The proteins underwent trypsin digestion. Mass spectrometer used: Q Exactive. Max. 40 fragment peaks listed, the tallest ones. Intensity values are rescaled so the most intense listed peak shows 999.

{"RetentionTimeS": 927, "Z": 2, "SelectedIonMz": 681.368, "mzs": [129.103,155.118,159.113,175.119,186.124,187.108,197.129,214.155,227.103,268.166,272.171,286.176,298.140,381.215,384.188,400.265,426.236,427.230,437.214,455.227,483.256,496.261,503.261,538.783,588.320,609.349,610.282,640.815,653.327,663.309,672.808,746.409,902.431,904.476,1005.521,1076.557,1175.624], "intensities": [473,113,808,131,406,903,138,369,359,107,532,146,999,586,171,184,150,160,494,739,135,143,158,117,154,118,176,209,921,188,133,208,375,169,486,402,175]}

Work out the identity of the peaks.
ion	m/z
y1 +R	175.119
y2 +P	272.171
y4 +SH	496.261
y5 +L	609.349
y6 +H	746.409
y8 +GT	904.476
y9 +T	1005.521
y9^2	503.261
y10 +A	1076.557
y10^2	538.783
y11 +V	1175.624
y11^2	588.320
b2 +SV	187.108
b3 +V	286.176
b3-H2O	268.166
a2	159.113

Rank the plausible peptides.
SVVATGTHLSHPR [firm]